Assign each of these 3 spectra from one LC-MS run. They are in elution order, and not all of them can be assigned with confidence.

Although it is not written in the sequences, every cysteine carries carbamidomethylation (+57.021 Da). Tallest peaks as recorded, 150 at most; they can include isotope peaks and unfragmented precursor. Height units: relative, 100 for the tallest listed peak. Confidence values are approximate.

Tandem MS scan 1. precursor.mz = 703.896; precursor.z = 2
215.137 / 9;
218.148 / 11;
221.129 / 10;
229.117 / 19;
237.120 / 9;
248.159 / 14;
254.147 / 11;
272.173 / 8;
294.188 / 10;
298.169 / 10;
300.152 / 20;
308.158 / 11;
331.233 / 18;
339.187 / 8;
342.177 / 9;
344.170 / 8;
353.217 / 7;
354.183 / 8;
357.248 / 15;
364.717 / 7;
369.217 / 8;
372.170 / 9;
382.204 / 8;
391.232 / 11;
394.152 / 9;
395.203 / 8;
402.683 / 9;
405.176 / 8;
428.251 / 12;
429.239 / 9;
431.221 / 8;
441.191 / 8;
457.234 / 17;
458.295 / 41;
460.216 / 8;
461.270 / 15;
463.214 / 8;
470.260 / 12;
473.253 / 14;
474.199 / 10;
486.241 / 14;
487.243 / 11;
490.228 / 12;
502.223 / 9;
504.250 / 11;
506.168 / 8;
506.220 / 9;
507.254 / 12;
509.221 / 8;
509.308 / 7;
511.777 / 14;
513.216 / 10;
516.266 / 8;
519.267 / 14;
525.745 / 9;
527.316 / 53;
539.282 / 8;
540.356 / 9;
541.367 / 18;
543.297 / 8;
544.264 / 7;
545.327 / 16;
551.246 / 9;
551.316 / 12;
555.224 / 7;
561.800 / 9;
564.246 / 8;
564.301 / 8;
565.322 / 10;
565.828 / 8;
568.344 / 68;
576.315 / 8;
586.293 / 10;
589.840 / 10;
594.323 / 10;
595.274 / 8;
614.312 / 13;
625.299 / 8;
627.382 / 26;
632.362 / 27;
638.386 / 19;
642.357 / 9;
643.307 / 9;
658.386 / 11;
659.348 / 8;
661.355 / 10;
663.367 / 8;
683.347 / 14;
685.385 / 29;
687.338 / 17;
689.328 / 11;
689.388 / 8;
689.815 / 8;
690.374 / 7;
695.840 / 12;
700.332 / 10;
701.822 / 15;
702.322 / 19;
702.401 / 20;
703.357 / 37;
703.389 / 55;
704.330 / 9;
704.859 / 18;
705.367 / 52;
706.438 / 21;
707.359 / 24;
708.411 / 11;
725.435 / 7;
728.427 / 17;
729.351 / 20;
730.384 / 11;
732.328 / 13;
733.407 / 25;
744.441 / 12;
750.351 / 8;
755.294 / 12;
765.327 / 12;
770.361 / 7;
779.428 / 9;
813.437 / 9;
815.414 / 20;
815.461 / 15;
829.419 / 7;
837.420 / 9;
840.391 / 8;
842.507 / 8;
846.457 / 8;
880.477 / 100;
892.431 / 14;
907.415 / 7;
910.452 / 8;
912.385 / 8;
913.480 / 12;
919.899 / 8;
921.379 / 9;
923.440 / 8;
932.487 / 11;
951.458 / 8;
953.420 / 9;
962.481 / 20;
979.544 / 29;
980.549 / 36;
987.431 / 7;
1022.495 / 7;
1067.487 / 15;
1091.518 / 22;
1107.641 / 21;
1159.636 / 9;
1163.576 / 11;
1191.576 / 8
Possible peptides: not identified

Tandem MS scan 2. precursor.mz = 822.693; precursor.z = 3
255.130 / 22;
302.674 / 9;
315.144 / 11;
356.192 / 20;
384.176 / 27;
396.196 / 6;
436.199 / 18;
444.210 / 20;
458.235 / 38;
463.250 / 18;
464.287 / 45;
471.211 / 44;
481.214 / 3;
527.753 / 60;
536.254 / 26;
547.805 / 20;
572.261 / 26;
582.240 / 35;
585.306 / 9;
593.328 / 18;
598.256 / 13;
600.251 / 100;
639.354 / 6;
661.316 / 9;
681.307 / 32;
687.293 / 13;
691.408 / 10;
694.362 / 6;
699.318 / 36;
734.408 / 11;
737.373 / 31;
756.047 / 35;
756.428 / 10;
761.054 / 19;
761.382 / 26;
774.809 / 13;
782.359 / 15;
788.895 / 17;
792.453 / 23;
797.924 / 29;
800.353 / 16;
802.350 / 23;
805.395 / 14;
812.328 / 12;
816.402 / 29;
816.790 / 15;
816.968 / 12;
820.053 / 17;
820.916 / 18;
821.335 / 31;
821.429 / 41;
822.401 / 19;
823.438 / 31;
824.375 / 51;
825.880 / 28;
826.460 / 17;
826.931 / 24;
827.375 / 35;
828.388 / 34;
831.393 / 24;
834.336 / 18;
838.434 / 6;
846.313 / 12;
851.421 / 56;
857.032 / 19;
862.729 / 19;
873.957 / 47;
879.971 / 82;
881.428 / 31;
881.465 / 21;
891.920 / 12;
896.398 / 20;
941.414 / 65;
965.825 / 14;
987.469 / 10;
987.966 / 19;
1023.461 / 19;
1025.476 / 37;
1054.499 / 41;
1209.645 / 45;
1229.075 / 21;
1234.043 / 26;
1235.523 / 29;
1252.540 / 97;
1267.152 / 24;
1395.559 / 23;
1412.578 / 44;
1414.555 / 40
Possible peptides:
  [Delta:H(2)C(2)]-LDESEVQNLCNDGDNGSEGFIK, probability 85%
Explained peaks: b5+ (600.251), y12+ (1252.540), b8+ (941.414), y8+ (851.421), y4+ (464.287), y13+ (1412.578), b4+ (471.211), b9+ (1054.499), b6+ (699.318), b5-H2O+ (582.240), b7+ (827.375), b6-H2O+ (681.307), y7+ (737.373), y12-NH3+ (1235.523), b3+ (384.176), y13-NH3+ (1395.559), b2+ (255.130), int(SEVQ) (444.210), int(QNL) (356.192), y10+ (1023.461), y5+ (593.328)

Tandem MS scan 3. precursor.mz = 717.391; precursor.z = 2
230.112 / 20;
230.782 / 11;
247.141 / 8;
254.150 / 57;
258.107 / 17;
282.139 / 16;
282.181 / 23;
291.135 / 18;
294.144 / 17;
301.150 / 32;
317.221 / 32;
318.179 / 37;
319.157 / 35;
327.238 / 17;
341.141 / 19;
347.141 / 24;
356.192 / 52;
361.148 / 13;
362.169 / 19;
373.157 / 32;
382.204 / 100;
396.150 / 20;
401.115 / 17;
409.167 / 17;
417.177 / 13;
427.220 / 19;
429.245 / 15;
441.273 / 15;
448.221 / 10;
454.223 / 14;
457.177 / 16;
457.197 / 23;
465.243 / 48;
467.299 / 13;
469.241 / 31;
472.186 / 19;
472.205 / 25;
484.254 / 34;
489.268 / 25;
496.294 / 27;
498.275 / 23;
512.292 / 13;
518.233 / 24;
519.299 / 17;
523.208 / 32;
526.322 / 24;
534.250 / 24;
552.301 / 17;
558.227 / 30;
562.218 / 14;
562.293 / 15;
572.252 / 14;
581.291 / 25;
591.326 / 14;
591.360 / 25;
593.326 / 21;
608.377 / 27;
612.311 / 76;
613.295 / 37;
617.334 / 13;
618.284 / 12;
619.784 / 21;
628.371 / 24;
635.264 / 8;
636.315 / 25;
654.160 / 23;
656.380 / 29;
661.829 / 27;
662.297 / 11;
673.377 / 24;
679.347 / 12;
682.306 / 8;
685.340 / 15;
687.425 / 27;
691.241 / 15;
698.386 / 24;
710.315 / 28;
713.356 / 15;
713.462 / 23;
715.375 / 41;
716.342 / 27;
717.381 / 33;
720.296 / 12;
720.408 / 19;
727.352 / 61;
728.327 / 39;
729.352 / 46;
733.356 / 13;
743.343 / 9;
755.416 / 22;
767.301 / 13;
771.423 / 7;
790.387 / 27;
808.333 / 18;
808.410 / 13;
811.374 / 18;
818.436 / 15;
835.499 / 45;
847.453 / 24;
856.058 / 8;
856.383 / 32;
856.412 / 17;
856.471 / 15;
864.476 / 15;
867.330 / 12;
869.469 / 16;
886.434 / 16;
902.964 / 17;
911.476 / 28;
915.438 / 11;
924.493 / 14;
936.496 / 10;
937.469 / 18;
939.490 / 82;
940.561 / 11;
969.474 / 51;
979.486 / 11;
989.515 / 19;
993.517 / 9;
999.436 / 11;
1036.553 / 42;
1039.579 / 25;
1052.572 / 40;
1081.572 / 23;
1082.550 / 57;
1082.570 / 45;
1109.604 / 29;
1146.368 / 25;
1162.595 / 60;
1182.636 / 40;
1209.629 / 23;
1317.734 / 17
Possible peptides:
  [Delta:H(2)C(2)]-VQQLLVDFFNGK, probability 90%
Explained peaks: b3+ (382.204), y8+ (939.490), y5+ (612.311), y6+ (727.352), b2+ (254.150), y4+ (465.243), y9+ (1052.572), y3+ (318.179), y3-NH3+ (301.150), y6-NH3+ (710.315), b5+ (608.377), b5-NH3+ (591.360), int(VDF) (362.169), y7-H2O+ (808.410), y4-NH3+ (448.221)

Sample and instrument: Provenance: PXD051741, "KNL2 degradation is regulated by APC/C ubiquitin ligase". Species sampled: Arabidopsis thaliana. Experimental condition: extract: IgG bead affinity purification, in-gel tryptic digest. Enzyme used for proteolysis: trypsin. Instrument for these spectra: maXis.